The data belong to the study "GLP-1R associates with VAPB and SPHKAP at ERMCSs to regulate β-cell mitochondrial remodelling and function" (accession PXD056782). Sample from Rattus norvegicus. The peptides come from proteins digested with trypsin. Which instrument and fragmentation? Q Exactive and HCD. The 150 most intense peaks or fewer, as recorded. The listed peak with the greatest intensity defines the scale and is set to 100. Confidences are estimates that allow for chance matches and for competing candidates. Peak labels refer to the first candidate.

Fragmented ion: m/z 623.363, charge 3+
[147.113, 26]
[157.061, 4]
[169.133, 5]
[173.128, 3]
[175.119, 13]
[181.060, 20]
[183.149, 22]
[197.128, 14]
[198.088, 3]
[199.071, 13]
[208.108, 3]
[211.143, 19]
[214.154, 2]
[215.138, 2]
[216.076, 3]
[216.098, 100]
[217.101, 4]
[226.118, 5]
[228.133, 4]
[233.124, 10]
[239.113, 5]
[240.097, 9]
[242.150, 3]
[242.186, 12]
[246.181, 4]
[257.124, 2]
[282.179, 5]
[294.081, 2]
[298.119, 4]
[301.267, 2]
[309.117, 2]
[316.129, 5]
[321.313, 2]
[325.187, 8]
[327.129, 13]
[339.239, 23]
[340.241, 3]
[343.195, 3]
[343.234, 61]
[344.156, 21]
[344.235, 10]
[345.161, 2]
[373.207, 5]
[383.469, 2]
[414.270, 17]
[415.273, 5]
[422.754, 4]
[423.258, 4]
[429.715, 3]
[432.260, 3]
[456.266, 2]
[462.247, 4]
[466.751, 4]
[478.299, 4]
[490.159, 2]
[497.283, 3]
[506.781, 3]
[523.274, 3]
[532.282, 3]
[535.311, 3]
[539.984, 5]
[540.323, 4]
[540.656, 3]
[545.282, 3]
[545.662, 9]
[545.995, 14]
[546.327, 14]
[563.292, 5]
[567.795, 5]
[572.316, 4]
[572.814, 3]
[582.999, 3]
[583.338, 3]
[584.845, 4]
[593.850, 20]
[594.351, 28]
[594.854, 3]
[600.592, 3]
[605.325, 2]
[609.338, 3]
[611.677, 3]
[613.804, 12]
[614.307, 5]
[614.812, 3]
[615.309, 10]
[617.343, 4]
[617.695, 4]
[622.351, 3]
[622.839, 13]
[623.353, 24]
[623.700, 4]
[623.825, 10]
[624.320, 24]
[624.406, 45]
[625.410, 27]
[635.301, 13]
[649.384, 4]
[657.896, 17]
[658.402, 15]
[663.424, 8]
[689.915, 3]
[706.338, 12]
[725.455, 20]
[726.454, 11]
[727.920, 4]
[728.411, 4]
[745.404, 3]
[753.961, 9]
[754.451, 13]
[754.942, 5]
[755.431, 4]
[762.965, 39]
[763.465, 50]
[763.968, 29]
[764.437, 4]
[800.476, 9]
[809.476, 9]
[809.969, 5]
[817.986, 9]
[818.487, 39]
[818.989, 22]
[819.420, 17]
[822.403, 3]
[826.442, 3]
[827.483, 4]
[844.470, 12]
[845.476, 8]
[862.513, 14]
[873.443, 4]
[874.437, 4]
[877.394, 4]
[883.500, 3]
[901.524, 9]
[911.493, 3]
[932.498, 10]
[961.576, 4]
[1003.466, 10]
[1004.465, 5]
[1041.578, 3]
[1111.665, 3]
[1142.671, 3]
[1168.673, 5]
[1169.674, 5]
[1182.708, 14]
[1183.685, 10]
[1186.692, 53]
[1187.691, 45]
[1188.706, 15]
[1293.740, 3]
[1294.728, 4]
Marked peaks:
b2 216.10
y3 343.23
y11 1186.69
y14(2+) M+1 763.47
y11 M+1 1187.69
y15-17(2+) 818.49
y14(2+) 762.97
y14(2+) M+2 763.97
y16(3+) 594.35
y1 147.11
internal-PLK 339.24
y15-17(2+) M+1 818.99
internal-PL-28 183.15
b3 344.16
y11(2+) 593.85
y7 725.46
internal-PL 211.14
y4 414.27
y12(2+) 657.90
y12(2+) M+1 658.40
internal-PV 197.13
y8 862.51
b3-17 327.13
y14-17(2+) 754.45
b2-17 199.07
internal-LK 242.19
y7 M+1 726.45
y3 M+1 344.24
y14-18(2+) 753.96
y15-18(2+) 817.99
internal-PQV 325.19
internal-HT 239.11
internal-PQVHT 563.29
internal-QP 226.12
y4 M+1 415.27
y11-17 1169.67
internal-PIA 282.18
y11-18 1168.67
internal-PV-28 169.13
y11-18(2+) 584.85
b2 M+1 217.10
internal-QV 228.13
b10(2+) 572.32
y9 961.58
internal-PQVH 462.25
y8-18(2+) 422.75
internal-PIAPV 478.30
y12-17(2+) 649.38
y2 246.18
y8-18(2+) M+1 423.26
internal-PLK M+1 340.24
b2-18 198.09
b10(2+) M+1 572.81
internal-QQ 257.12
b3 M+1 345.16
Peptide call: SQQPLKPQVHTPIAPVK, 99%
Modifications: none
Formula: C85H142N24O23
Theoretical neutral mass: 1867.0680 Da
Backbone bonds with an ion: 12 of 16
Source protein: SCY1-like protein 2 (Scyl2, A0A0G2JVC2)
Position in protein: 702-718
Observed mass: 1867.067 Da